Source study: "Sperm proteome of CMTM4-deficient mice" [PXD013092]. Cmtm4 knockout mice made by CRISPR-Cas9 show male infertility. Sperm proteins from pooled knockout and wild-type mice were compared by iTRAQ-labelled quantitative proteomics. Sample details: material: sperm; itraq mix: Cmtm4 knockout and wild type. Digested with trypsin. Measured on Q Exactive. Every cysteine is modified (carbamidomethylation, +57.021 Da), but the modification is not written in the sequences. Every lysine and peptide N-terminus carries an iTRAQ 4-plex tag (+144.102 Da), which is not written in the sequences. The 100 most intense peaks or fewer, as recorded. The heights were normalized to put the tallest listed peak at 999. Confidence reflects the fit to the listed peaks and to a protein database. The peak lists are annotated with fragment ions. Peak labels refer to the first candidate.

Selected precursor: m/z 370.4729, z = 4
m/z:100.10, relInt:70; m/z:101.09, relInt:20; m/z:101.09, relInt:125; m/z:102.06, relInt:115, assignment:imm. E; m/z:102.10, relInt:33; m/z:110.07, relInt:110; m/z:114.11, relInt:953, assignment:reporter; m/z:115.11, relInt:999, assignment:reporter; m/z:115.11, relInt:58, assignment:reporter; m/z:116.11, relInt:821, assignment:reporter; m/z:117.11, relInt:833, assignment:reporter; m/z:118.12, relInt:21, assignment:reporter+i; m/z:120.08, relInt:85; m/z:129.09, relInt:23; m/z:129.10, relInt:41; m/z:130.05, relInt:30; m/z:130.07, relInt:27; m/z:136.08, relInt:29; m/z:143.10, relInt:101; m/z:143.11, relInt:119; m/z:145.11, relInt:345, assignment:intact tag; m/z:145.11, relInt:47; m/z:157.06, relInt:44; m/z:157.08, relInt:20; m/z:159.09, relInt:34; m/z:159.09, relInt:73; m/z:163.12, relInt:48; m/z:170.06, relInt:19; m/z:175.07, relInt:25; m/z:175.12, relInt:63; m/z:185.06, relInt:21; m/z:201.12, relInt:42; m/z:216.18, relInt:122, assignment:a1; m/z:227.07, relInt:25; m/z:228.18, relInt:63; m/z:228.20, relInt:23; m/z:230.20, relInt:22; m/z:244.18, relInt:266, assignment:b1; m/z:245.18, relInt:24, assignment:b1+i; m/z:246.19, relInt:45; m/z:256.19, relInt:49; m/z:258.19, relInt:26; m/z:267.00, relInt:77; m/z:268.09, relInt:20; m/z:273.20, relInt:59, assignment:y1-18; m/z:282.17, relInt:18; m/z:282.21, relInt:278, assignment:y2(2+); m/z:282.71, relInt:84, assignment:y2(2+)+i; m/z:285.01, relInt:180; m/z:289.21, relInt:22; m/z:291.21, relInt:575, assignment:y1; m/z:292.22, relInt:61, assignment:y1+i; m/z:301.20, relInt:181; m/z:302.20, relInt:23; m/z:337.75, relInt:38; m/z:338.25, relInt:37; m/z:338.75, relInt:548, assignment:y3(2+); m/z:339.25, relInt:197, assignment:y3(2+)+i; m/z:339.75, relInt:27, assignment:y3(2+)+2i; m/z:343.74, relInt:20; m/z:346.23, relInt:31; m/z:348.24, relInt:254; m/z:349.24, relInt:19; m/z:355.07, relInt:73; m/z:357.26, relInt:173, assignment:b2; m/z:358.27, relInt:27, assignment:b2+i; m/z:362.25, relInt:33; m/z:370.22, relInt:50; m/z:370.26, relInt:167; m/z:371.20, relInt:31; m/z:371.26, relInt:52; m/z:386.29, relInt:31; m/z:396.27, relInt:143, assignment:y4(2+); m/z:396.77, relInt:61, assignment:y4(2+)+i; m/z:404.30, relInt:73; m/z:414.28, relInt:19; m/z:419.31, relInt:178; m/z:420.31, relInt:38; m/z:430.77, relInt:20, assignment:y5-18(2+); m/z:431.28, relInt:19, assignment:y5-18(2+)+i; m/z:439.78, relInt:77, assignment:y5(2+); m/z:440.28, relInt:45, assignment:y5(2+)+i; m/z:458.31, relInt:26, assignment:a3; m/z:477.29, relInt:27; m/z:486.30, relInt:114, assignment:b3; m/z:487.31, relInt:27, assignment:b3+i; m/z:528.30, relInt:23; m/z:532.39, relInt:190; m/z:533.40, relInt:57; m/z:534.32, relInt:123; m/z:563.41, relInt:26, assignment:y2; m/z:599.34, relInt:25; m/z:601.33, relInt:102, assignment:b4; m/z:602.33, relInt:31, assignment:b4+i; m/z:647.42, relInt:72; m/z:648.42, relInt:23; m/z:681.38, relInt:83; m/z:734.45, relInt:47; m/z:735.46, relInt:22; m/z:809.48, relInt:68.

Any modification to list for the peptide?
No, nothing to report.

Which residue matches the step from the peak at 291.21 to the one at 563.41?
Observed 272.20, residue mass 272.20, matched to lysine (K) with an iTRAQ 4-plex tag.

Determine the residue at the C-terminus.
That is lysine (K).

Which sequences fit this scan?
- VLEDSDLKK | almost certain, 99%

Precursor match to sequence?
The mass error is -6.2 ppm, as the calculated m/z is 370.4752.

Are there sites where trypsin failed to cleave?
1, C-terminal to K8.

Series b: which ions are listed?
b1, b2, b3 and b4.

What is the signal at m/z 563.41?
The ion at m/z 563.41 is y2, corresponding to the last 2 residues (KK), charge 1+.